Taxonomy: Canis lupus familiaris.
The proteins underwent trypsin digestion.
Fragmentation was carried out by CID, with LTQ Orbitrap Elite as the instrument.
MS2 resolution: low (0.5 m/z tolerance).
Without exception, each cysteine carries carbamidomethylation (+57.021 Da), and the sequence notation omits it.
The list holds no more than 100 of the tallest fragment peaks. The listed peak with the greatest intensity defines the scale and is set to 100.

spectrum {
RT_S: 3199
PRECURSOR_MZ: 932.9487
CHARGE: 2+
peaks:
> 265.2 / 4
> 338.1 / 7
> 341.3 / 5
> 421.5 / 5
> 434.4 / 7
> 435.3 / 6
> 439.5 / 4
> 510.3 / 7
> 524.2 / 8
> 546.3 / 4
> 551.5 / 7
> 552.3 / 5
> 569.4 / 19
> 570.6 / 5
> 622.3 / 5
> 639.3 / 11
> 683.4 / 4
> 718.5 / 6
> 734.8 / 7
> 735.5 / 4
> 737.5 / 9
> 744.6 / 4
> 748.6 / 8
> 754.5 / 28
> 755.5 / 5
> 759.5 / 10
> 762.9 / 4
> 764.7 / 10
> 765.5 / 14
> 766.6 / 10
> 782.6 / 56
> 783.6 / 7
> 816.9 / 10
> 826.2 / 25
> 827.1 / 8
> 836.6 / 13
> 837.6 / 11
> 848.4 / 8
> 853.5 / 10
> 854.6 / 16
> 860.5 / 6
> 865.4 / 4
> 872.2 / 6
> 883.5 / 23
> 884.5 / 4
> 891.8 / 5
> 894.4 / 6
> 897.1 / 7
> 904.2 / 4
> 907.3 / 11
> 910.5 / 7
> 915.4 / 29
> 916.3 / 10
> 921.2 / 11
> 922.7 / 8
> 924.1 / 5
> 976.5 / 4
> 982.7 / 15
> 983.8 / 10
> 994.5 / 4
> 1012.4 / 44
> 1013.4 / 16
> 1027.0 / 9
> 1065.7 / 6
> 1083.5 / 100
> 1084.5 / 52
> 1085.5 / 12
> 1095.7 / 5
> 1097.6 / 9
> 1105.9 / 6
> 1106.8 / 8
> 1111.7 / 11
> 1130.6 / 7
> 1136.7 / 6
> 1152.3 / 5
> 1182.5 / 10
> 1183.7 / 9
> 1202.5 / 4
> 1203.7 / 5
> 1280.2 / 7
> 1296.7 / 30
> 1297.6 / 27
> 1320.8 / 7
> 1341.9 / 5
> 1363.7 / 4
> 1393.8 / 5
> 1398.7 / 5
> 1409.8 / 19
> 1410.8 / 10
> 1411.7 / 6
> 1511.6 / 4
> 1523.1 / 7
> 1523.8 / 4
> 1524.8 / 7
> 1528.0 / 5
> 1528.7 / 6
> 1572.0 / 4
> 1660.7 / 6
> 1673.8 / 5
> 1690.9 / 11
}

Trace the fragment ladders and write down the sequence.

Taking the precursor at m/z 932.9487 with its charge of 2+, we get a neutral mass of 1863.883 Da.

Stepping through the y ions from the C-terminus, beginning from water plus a proton (19.018):
y 639.3: +620.3 = a gap that this step does not resolve
y 754.5: +115.2 = D
y 883.5: +129.0 = E
y 1012.4: +128.9 = E
y 1083.5: +71.1 = A
y 1182.5: +99.0 = V
y 1296.7: +114.2 = N
y 1409.8: +113.1 = L/I
Remainder from the last y ion to MH+: 455.1 = a gap that this step does not resolve

b ladder from the N-terminus, baseline proton = 1.007:
b 683.4: +682.4 = a gap that this step does not resolve
b 782.6: +99.2 = V
b 853.5: +70.9 = A
b 982.7: +129.2 = E
b 1111.7: +129.0 = E
b 1341.9: +230.2 = a gap that fits D + D, or E + T, or M + V (order open)
b 1398.7: +56.8 = G
b 1528.0: +129.3 = E
b 1690.9: +162.9 = Y
Taking water and the last b ion from MH+ leaves 156.0 = R

Given the precursor mass, the b ion at 1341.9 and the y ion at 639.3 break bonds that are 115.3 apart: D

Result: [gap 455.1]LNVAEEDDGEYR, incomplete where a mass is shown. Leu and Ile weigh the same, so both are written L.

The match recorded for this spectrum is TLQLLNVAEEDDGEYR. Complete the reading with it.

455.1 = TLQL (calculated 455.274)
The whole peptide comes to 1863.885 Da, against 1863.883 measured.

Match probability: 0.99
Identified fragments: 1083.5 (y9) | 782.6 (b7) | 1084.5 (y9 M+1) | 1012.4 (y8) | 1296.7 (y11) | 754.5 (y6) | 1297.6 (y11 M+1) | 826.2 (y14(2+)) | 883.5 (y7) | 1409.8 (y12) | 1013.4 (y8 M+1) | 982.7 (b9) | 765.5 (b7-NH3) | 836.6 (b8-NH3) | 639.3 (y5) | 1111.7 (b10) | 1690.9 (b15) | 1182.5 (y10) | 853.5 (b8) | 983.8 (b9 M+1) | 764.7 (b7-H2O) | 1410.8 (y12 M+1) | 737.5 (y6-NH3) | 1183.7 (y10 M+1) | 551.5 (b5-H2O) | 783.6 (b7 M+1) | 924.1 (parent-H2O(2+)) | 1341.9 (b12) | 1398.7 (b13) | 755.5 (y6 M+1) | 1528.0 (b14) | 683.4 (b6) | 439.5 (b4-NH3) | 865.4 (y7-H2O) | 994.5 (y8-H2O) | 884.5 (y7 M+1)